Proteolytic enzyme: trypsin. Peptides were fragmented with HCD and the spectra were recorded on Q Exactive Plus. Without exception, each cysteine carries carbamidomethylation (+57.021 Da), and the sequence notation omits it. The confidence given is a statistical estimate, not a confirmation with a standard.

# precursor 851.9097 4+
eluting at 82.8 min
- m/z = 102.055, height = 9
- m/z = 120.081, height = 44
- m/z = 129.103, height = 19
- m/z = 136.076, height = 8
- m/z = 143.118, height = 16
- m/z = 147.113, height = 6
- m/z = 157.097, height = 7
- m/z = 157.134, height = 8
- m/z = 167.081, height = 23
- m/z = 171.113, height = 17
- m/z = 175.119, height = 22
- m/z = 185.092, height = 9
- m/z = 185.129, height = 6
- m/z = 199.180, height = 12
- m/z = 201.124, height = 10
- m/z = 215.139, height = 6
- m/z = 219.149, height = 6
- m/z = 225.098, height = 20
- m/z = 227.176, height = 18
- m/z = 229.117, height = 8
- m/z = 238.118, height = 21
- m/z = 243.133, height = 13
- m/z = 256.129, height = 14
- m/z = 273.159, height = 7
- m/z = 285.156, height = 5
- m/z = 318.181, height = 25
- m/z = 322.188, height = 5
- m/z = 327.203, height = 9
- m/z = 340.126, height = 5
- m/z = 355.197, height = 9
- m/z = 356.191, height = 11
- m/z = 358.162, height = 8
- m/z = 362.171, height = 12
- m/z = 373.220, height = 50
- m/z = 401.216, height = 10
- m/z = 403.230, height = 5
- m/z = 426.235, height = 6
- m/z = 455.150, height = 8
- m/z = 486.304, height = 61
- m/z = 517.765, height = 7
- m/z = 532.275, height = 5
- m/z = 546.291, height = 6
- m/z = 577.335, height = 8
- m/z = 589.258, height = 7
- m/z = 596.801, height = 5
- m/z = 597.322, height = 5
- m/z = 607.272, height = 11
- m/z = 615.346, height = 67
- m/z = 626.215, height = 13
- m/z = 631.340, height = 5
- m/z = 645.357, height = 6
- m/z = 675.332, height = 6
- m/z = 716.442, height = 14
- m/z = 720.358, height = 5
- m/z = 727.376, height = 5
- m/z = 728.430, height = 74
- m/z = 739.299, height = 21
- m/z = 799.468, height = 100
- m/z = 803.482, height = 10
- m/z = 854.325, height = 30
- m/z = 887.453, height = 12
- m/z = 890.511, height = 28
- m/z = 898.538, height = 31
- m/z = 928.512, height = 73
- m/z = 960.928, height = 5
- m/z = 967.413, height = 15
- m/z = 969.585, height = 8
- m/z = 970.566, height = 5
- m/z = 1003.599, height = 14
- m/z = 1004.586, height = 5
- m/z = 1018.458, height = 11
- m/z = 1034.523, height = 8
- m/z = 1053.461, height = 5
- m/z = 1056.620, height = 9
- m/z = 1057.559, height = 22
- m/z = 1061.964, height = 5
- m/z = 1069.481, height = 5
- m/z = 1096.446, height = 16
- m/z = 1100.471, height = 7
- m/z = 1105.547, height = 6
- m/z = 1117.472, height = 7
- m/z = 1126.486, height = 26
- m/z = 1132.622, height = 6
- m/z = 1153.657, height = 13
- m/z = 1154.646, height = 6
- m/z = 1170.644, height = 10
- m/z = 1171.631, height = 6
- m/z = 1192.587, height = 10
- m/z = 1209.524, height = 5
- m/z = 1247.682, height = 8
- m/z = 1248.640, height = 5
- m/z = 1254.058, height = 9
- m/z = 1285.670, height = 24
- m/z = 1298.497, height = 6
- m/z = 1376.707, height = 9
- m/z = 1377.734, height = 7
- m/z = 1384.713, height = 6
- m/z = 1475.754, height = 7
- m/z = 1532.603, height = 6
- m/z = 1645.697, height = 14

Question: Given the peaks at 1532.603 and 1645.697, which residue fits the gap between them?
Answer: Between the peaks lies a gap of 113.094, matching leucine or isoleucine (L/I), for which the residue mass is 113.084.

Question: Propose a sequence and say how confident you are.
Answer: SHDDGNIDLESDSFLKFDSEPSAVALELPTR (near certain, 99%)

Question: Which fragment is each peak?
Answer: 799.468 -> y7, 728.430 -> y6, 615.346 -> y5, 486.304 -> y4, 373.220 -> y3, 120.081 -> immonium F, 898.538 -> y8, 854.325 -> b8, 1126.486 -> b20(2+), 167.081 -> internal PS-H2O, 175.119 -> y1, 739.299 -> b7, 238.118 -> internal PSA-H2O, 225.098 -> b2, 1096.446 -> b10, 967.413 -> b9, 1645.697 -> b15, 256.129 -> internal PSA, 626.215 -> b6, 1153.657 -> y11, 243.133 -> internal LE, 356.191 -> y3-NH3, 1018.458 -> b18(2+), 201.124 -> internal ID-CO, 185.092 -> internal PS, 1254.058 -> b23(2+), 102.055 -> immonium E, 355.197 -> internal PSAV, 455.150 -> b4, 229.117 -> internal ID, 969.585 -> y9, 358.162 -> internal DLE, 157.134 -> internal AL-CO, 577.335 -> y11(2+), 1117.472 -> b20-H2O(2+), 157.097 -> internal PS-CO, 1475.754 -> y27(2+), 215.139 -> internal LE-CO, 185.129 -> internal AL, 426.235 -> internal PSAVA, 1532.603 -> b14, 1209.524 -> b22-H2O(2+), 1061.964 -> b19(2+), 1053.461 -> b19-NH3(2+), 340.126 -> b3, 960.928 -> b17(2+), 285.156 -> internal GNI
Further peaks fit a co-eluting peptide: AVFVDLEPTVIDEVR, charge 2, m/z 851.46; its peaks: 171.113 -> b2, 318.181 -> b3, 403.230 -> y3, 532.275 -> b5, 631.340 -> y5, 645.357 -> b6, 928.512 -> y8, 1057.559 -> y9, 1170.644 -> y10, 1285.670 -> y11